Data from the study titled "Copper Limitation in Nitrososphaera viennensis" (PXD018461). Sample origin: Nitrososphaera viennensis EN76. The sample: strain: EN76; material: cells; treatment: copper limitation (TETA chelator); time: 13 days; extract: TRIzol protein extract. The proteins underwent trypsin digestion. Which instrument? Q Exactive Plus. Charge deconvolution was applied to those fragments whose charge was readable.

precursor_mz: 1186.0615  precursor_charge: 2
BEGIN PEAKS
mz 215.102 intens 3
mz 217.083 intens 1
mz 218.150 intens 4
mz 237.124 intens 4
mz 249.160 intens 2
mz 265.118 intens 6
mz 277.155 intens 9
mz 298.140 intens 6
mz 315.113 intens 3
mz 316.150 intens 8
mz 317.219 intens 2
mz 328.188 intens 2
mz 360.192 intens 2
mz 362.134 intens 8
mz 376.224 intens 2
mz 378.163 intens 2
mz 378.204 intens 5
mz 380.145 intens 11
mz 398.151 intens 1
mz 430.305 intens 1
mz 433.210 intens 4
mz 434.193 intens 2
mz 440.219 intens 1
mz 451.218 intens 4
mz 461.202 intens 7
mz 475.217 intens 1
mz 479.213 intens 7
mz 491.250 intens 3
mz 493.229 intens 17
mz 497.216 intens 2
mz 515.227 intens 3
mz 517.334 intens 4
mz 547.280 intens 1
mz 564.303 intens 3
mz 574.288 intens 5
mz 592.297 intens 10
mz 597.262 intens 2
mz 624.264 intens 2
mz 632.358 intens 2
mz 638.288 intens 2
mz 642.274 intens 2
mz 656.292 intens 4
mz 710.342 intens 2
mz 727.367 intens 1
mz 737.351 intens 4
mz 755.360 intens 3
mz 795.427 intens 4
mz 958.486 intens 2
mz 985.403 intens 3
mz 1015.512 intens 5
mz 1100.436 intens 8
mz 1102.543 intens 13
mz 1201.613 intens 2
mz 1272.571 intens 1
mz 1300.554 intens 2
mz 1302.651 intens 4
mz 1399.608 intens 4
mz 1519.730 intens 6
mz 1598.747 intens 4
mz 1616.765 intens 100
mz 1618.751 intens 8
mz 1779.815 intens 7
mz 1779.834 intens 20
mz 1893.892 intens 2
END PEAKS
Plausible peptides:
1. VDTYLYPGC(+57.02)TVSGYYDSLVAK - 99%
Modified residues: carbamidomethylation on C9 | Elemental formula: C108H159N23O35S | Monoisotopic mass: 2370.1090 Da | Error: -0.2 ppm | Bond coverage: 17 of 20 | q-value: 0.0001 | Protein's organism: Nitrososphaera viennensis | Order not shown by the fragments: V1-D2, G8-C9, A20-K21
Assignments: 215.10 b2 | 217.08 int(DT) | 218.15 y2 | 237.12 int(TY-CO) | 249.16 int(YL-CO) | 265.12 int(TY) | 277.16 int(YL) | 298.14 b3-H2O | 315.11 int(PGC(+57.02)) | 316.15 b3 | 317.22 y3 | 360.19 int(TYL-H2O) | 362.13 int(DTY-H2O) | 378.20 int(TYL) | 380.15 int(DTY) | 430.31 y4 | 440.22 int(YLY) | 451.22 a4 | 461.20 b4-H2O | 479.21 b4 | 493.23 int(DTYL) | 515.23 int(PGC(+57.02)TV) | 517.33 y5 | 564.30 a5 | 574.29 b5-H2O | 592.30 b5 | 632.36 y6 | 727.37 a6 | 737.35 b6-H2O | 755.36 b6 | 795.43 y7 | 958.49 y8 | 1015.51 y9 | 1102.54 y10 | 1201.61 y11 | 1302.65 y12 | 1519.73 y14 | 1598.75 y15-H2O | 1616.77 y15 | 1779.83 y16